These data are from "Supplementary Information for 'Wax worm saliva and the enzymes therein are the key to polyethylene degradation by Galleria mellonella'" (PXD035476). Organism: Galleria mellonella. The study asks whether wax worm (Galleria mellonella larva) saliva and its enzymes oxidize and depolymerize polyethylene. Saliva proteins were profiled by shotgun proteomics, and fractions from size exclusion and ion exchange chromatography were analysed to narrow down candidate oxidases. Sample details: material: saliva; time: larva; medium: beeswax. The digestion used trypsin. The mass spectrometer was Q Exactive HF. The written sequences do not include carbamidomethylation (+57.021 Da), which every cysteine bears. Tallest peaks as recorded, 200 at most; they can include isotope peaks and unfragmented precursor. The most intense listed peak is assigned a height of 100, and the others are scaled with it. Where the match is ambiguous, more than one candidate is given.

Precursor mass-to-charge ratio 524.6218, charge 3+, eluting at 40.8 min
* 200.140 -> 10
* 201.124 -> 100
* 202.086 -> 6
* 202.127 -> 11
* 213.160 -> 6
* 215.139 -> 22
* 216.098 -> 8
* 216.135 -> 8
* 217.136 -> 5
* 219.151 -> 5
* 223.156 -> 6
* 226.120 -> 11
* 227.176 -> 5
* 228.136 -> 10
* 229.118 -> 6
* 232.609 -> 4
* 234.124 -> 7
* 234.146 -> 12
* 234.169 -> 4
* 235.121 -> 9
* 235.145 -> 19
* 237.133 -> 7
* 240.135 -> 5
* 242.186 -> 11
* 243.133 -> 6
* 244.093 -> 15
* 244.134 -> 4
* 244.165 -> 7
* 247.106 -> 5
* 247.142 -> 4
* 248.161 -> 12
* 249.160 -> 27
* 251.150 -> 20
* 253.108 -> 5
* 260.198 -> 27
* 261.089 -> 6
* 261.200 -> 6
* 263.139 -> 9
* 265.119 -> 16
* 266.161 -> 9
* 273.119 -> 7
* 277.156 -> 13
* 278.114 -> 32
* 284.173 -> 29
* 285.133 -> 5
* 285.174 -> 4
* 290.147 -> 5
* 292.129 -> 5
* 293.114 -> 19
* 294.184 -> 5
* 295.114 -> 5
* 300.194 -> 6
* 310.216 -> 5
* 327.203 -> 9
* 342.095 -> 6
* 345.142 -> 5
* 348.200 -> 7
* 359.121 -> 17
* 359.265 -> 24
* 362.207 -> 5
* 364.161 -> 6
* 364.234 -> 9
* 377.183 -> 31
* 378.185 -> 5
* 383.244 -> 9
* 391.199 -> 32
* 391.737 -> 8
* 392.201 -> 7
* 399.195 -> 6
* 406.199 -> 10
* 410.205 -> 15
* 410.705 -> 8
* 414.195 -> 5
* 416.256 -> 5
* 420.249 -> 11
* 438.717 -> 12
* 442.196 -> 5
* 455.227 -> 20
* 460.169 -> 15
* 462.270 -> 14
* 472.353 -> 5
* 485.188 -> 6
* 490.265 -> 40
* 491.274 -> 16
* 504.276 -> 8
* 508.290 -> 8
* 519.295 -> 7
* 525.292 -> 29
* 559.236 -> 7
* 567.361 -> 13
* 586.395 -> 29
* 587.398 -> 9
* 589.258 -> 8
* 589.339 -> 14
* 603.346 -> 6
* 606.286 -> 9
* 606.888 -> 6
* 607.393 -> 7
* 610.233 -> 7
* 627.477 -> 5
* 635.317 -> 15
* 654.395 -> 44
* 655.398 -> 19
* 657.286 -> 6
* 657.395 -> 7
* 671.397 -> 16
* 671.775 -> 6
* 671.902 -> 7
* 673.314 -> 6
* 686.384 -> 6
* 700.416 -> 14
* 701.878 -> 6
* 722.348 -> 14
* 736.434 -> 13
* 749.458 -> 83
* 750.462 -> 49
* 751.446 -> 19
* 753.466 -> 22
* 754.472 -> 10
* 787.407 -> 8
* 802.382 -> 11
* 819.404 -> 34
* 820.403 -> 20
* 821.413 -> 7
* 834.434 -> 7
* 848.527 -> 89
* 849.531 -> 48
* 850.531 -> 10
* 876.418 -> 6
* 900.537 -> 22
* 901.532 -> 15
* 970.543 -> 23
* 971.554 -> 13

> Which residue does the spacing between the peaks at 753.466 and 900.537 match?
Observed difference: 147.071. Matching residue: phenylalanine (F). Residue mass: 147.068.

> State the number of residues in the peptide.
14 residues.

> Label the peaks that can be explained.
{"201.12": "b(2)+", "202.13": "b(2)+ isotope", "266.16": "y(2)-H2O+", "284.17": "y(2)+", "285.17": "y(2)+ isotope", "383.24": "y(3)+", "559.24": "b(5)+", "567.36": "y(5)+", "654.40": "y(6)+", "655.40": "y(6)+ isotope", "686.38": "y(12)++", "736.43": "y(7)-NH3+", "753.47": "y(7)+", "754.47": "y(7)+ isotope", "802.38": "b(7)-NH3+", "819.40": "b(7)+", "820.40": "b(7)+ isotope", "821.41": "b(7)+ 2nd isotope", "900.54": "y(8)+", "901.53": "y(8)+ isotope"}

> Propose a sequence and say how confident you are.
1. VTNEDIFVSAIVHK, probability 0.99